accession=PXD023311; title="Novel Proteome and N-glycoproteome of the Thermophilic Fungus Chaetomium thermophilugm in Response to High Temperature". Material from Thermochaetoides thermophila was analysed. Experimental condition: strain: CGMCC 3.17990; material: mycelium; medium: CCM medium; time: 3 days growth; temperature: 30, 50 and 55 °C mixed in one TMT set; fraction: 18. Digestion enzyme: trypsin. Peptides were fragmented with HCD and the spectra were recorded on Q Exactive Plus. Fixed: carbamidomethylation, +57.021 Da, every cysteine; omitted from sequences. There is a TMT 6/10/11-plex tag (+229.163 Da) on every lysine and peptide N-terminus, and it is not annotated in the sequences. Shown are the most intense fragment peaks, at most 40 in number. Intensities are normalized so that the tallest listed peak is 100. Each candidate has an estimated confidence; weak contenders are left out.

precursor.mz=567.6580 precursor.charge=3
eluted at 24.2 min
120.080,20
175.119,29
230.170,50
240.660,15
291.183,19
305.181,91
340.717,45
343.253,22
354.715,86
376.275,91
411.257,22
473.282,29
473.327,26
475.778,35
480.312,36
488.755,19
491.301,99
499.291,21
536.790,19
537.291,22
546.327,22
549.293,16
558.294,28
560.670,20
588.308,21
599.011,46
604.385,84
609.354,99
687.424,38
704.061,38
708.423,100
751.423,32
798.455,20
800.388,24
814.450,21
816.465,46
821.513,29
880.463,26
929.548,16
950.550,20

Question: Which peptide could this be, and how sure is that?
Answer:
* IHEVIEM(ox)LDK	high, 99%

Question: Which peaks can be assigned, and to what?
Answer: 708.42 is b4 | 491.30 is y2 | 609.35 is b3 | 305.18 is b3^2 | 376.28 is y1 | 354.72 is b4^2 | 604.39 is y3 | 230.17 is cleaved tag | 816.47 is y5-64 | 687.42 is y4-64 | 480.31 is b2 | 475.78 is b6^2 | 751.42 is y4 | 821.51 is b5 | 880.46 is y5 | 343.25 is b1 | 411.26 is b5^2 | 546.33 is p-64^3 | 950.55 is b6 | 549.29 is b7^2 | 929.55 is y6-64 | 240.66 is b2^2

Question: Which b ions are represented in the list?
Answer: b1, b2, b3, b4, b5, b6 and b7.